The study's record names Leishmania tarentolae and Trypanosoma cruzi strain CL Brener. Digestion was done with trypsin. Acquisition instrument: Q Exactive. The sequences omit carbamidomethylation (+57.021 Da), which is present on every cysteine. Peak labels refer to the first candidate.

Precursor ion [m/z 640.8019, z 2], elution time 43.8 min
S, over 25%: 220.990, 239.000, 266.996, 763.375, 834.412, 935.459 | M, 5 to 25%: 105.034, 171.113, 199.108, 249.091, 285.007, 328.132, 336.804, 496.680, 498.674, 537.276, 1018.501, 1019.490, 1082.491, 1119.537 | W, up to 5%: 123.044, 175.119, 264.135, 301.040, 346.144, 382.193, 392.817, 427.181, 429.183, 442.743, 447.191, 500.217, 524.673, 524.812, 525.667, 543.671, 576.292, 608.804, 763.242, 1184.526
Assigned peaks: 171.11 [a2], 175.12 [y1], 199.11 [b2], 249.09 [internal TM[Oxidation]], 328.13 [b3-18], 346.14 [b3], 382.19 [y6^2+], 429.18 [b4-18], 447.19 [b4], 500.22 [b5-18], 537.28 [y4], 608.80 [precursor-64^2+], 763.38 [y6], 834.41 [y7], 935.46 [y8], 1018.50 [y9-64], 1082.49 [y9], 1119.54 [y10-64]
Ranking:
1) PTM[Oxidation]TAPEQYAR, confident
Mods: oxidation on M3 | Chemical formula: C54H85N15O19S | Calculated monoisotopic mass: 1279.5867 Da | Error: +2.0 ppm | Bond coverage: 6 of 10 | Protein match: 40S ribosomal protein S11, putative (Tc00.1047053507837.50, Q4D4L4) | Residues: 2-12 | Precursor neutral mass: 1279.589 Da